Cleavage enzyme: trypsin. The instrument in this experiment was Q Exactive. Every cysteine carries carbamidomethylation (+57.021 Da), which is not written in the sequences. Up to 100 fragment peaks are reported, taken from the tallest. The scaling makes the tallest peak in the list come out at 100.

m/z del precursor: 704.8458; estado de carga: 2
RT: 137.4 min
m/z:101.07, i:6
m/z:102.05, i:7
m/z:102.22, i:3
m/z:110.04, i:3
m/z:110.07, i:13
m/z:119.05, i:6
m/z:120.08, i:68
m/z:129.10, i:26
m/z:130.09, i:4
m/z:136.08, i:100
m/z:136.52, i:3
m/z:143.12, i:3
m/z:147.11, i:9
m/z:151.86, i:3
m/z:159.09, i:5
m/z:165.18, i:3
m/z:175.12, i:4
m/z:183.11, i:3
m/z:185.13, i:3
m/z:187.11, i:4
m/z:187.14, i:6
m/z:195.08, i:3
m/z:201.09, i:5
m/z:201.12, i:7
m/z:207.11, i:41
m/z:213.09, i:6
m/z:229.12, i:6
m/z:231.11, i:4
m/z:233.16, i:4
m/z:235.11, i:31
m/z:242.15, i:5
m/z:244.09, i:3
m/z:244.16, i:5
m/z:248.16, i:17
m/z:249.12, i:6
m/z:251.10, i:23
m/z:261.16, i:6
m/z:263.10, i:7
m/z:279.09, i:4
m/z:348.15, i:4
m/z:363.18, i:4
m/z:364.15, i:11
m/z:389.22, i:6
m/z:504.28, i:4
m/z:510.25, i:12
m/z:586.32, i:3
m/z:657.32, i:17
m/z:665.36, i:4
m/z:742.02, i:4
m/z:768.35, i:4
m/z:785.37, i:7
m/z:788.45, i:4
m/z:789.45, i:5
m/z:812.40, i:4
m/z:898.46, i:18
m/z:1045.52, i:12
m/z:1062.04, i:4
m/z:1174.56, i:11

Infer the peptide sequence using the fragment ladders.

Precursor m/z = 704.8458, charge = 2+, neutral mass = 1407.677 Da.

Reading from the C-terminal end, the y series starts at water plus a proton (19.018):
y1 147.11: +128.09 = K
y2 248.16: +101.05 = T
y3 363.18: +115.02 = D
y4 510.25: +147.07 = F
y5 657.32: +147.07 = F
y6 785.37: +128.05 = Q
y7 898.46: +113.09 = L/I
y8 1045.52: +147.06 = F
y9 1174.56: +129.04 = E
MH+ - last y ion: 234.12 = possibly H + P (order not shown)

b ions: N-terminus first, starting mass one proton (1.007):
b2 235.11: +234.10 = possibly A + Y, or F + S, or H + P (order not shown)
b3 364.15: +129.04 = E

Reading, N- to C-terminus: [gap 234.10]EFLQFFDTK (unresolved stretches are given as masses). I and L are not distinguished.

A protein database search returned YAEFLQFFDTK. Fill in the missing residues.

234.10 Da is YA, whose residues add up to 234.100.
Calculated mass 1407.671 Da; observed 1407.677 Da.

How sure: 0.99
What each peak is:
- 101.07: imm. Q
- 102.05: imm. E
- 120.08: imm. F
- 129.10: y_1-H2O
- 130.09: y_1-NH3
- 136.08: imm. Y
- 147.11: y_1
- 201.09: int AE
- 207.11: a_2
- 235.11: b_2
- 242.15: int LQ
- 248.16: y_2
- 263.10: int FD
- 348.15: int AEF
- 363.18: y_3
- 364.15: b_3
- 389.22: int FLQ
- 510.25: y_4
- 657.32: y_5
- 768.35: y_6-NH3
- 785.37: y_6
- 898.46: y_7
- 1045.52: y_8
- 1174.56: y_9